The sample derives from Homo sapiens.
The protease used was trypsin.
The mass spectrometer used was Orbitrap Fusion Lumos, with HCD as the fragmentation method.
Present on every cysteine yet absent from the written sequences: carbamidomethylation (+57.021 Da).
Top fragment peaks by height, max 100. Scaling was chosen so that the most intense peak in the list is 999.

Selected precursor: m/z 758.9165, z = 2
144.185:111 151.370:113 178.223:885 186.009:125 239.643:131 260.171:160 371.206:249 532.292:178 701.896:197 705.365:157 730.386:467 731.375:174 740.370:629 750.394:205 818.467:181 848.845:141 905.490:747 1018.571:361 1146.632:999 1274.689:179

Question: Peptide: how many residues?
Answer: 12 amino acid residues.

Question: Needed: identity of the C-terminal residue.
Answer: Arginine, written R.

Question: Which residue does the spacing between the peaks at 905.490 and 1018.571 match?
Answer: Gap of 113.081 observed, consistent with residue mass 113.084 for leucine or isoleucine (L/I).

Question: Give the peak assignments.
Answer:
- 705.365: y6
- 905.490: y8
- 1018.571: y9
- 1146.632: y10
- 1274.689: y11
- 371.206: b2

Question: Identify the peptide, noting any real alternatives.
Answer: K[GG]QQISLATQMVR - 0.99